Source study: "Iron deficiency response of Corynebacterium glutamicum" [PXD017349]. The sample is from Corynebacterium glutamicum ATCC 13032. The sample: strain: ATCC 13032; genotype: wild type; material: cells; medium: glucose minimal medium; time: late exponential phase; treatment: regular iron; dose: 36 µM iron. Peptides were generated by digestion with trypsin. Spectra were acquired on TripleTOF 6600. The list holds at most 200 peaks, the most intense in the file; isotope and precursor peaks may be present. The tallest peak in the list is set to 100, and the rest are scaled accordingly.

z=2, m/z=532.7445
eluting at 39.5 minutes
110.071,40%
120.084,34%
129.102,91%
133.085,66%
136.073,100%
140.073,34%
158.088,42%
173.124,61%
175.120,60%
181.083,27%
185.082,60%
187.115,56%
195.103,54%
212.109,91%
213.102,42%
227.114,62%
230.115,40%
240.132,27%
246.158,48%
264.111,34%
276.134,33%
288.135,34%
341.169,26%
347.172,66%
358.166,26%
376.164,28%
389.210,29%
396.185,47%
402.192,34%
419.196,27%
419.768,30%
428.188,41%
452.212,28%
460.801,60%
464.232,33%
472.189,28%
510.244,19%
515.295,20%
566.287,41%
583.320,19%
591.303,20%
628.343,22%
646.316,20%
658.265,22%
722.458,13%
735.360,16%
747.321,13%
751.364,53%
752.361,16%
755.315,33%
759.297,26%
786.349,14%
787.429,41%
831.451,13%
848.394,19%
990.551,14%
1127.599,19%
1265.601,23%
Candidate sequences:
1. TDPWTMSAR	90%
PTMs: none | Elemental formula: C45H69N13O15S | Monoisotopic mass: 1063.4757 Da | Error: -1.2 ppm | Matched intensity: 10% | Bond coverage: 4 of 8 | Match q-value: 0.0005 | Observed mass: 1063.474 Da
Annotation:
175.120	y(1)
751.364	y(6)
246.158	y(2)
464.232	y(4)
752.361	y(6) M+1